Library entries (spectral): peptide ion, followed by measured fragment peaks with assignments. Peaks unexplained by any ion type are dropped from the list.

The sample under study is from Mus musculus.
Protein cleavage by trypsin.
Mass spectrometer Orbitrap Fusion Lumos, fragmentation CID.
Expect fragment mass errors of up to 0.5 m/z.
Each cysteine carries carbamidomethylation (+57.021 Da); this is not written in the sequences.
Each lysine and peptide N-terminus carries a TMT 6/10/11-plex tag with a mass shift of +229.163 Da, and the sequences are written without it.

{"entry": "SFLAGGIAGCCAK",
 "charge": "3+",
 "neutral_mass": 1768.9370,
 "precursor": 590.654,
 "mz": [376.25, 412.79, 438.31, 447.30, 473.80, 502.47, 561.90, 573.34, 607.33, 697.86, 762.36, 767.39, 824.34, 875.46, 946.51],
 "I": [100, 45, 56, 52, 91, 52, 17, 27, 55, 47, 33, 22, 42, 34, 29],
 "annotation": ["y1", "y5^2", "b7^2", "y2", "b8^2", "b9^2", "y9^2", "b10-H2O^2", "y3", "b12^2", "b6", "y4", "y5", "b7", "b8"]}
ID confidence: almost certain, 99%

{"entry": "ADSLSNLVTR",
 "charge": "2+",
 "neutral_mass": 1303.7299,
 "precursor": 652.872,
 "mz": [416.18, 503.25, 602.26, 616.41, 643.97, 689.36, 802.52, 817.39, 818.46, 889.47, 890.49, 930.45, 1004.48, 1029.54, 1130.58],
 "I": [82, 17, 15, 23, 100, 14, 16, 38, 19, 99, 30, 36, 26, 32, 23],
 "annotation": ["b2", "b3", "y5", "b4", "precursor-H2O^2", "y6", "y7", "b6", "b6 iso1", "y8", "y8 iso1", "b7", "y9", "b8", "b9"]}
ID confidence: almost certain, 99%

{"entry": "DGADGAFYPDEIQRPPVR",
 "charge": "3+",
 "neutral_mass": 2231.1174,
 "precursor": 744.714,
 "mz": [433.32, 468.31, 497.85, 588.26, 603.77, 645.27, 716.43, 717.54, 823.09, 863.40, 883.06, 944.32, 1026.46, 1029.58, 1188.61, 1189.60, 1238.46],
 "I": [15, 30, 74, 47, 12, 12, 30, 13, 100, 36, 36, 21, 25, 46, 13, 20, 26],
 "annotation": ["y7^2", "y4", "y8^2", "b4", "y10^2", "b5", "b6", "b6 iso1", "y14^2", "b7", "b14^2", "y17^2", "b8", "b17^2", "y10-H2O", "y10-NH3", "b10"]}
ID confidence: almost certain, 99%